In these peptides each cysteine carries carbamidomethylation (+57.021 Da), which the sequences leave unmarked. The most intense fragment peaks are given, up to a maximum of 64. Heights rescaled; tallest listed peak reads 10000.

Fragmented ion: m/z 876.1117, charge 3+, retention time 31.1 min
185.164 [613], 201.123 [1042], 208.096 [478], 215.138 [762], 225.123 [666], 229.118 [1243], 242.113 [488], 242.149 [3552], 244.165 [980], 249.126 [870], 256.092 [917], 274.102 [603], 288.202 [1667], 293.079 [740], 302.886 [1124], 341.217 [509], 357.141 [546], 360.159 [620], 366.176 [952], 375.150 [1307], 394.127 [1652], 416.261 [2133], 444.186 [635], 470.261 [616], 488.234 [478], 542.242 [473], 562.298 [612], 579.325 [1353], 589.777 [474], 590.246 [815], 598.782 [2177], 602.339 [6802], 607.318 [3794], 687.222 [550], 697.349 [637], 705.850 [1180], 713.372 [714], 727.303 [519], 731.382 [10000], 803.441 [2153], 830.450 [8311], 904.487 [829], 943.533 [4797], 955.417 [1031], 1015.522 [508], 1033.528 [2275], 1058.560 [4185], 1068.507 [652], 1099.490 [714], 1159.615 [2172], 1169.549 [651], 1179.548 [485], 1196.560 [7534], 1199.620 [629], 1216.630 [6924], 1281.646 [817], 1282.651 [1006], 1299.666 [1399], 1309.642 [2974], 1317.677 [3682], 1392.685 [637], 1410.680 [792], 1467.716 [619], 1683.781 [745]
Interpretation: LQVEHPVTEM[Dioxidation]ITGTDLVEWQLR (fairly high, 90%)
Elemental formula: C115H184N30O38S
Calculated monoisotopic mass: 2625.3109 Da
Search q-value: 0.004
Source protein: Methylcrotonoyl-CoA carboxylase subunit alpha, mitochondrial (Mccc1, Q99MR8)
Taxon: Mus musculus
Precursor neutral mass: 2625.313 Da
Ion assignments: int VT (201.123), int IT (215.138), b2-NH3 (225.123), int VE (229.118), b2 (242.149), int GTD-H2O (256.092), int GTD (274.102), y2 (288.202), int EM[Dioxidation] (293.079), b3 (341.217), int VEH (366.176), int TGTD (375.150), int TEM[Dioxidation] (394.127), y3 (416.261), int EWQ (444.186), b4 (470.261), a5 (579.325), b10-H2O^2 (589.777), int PVTEM[Dioxidation] (590.246), b10^2 (598.782), y4 (602.339), b5 (607.318), b12^2 (705.850), y5-H2O (713.372), y5 (731.382), b7 (803.441), y6 (830.450), b8 (904.487), y7 (943.533), b9-H2O (1015.522), b9 (1033.528), y8 (1058.560), y9 (1159.615), b10 (1196.560), y10 (1216.630), a11 (1281.646), a11 M+1 (1282.651), y11-H2O (1299.666), b11 (1309.642), y11 (1317.677), b12-H2O (1392.685), b12 (1410.680), b13 (1467.716), b15 (1683.781)

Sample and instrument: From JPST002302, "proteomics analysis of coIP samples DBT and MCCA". Sample from Mus musculus. Experimental condition: genotype: wild type; treatment: anti-MCCA antibody pull-down. Proteins were proteolysed with trypsin. Instrument = Q Exactive; fragmentation = HCD.